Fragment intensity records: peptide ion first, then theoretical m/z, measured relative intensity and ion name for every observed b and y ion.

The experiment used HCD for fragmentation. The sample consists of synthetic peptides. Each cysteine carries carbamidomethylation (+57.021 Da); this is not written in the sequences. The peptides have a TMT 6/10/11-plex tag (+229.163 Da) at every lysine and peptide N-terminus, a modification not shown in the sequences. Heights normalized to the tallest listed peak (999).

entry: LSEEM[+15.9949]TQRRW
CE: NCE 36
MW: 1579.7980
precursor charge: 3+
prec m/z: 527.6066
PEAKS
205.097/30 y_1
259.153/20 y_3^2
323.183/240 y_4^2
343.254/200 b_1
361.198/120 y_2
373.706/50 y_5^2
430.286/280 b_2
447.224/50 y_6^2
511.745/30 y_7^2
559.329/999 b_3
610.811/50 b_8^2
688.371/889 b_4
835.407/40 b_5

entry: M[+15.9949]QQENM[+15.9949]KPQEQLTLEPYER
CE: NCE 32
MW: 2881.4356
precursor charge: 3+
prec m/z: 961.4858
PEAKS
175.119/416 y_1
377.206/83 b_1
564.278/999 y_4
690.854/250 b_7^2
693.320/166 y_5
806.404/83 y_6
907.452/250 y_7
930.507/166 y_13^2
931.961/83 b_11^2
1020.536/166 y_8
1061.046/83 y_15^2
1095.569/166 b_14^2
1148.595/250 y_9
1160.090/166 b_15^2
1277.637/166 y_10
1502.749/500 y_12

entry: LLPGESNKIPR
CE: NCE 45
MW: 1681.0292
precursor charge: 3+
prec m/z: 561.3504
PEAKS
175.119/220 y_1
272.172/360 y_2
343.254/999 b_1
371.760/30 y_4^2
385.256/70 y_3
428.782/10 y_5^2
456.338/579 b_2
472.298/150 y_6^2
536.819/10 y_7^2
565.330/30 y_8^2
610.413/100 b_4
613.856/330 y_9^2
649.398/90 b_8^2
670.398/70 y_10^2
705.940/10 b_9^2
739.455/60 b_5
754.466/10 b_10^2
826.487/20 b_6
940.530/20 b_7
943.589/30 y_6
1129.653/30 y_8
1226.705/70 y_9

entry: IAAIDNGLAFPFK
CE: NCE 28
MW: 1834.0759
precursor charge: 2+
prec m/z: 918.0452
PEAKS
343.254/340 b_1
376.276/300 y_1
414.291/290 b_2
485.328/480 b_3
523.344/30 y_2
598.413/629 b_4
620.397/999 y_3
675.885/30 y_10^2
713.440/969 b_5
746.922/20 y_12^2
767.465/300 y_4
827.482/110 b_6
838.502/170 y_5
884.504/70 b_7
951.586/40 y_6
997.588/160 b_8
1008.608/120 y_7
1068.625/220 b_9
1122.651/569 y_8
1215.693/350 b_10
1237.678/440 y_9
1350.762/120 y_10
1421.799/100 y_11
1459.815/60 b_12
1492.836/150 y_12

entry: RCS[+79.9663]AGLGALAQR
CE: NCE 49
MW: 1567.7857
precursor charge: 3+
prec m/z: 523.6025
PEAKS
175.119/999 y_1
193.639/260 b_1^2
273.655/130 b_2^2
303.178/260 y_2
374.215/250 y_3
386.271/190 b_1
421.183/60 b_5^2
487.299/160 y_4
506.236/40 b_7^2
558.336/80 y_5
598.296/120 b_9^2
615.357/320 y_6
728.441/30 y_7
785.463/70 y_8
856.500/40 y_9

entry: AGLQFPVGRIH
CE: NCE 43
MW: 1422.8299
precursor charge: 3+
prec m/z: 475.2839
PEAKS
120.081/999 imm F
156.077/260 y_1
269.161/70 y_2
301.207/150 b_1
339.706/40 y_6^2
358.229/889 b_2
425.262/10 y_3
471.313/989 b_3
482.283/290 y_4
581.352/340 y_5
599.371/649 b_4
678.405/549 y_6
746.440/40 b_5
825.473/50 y_7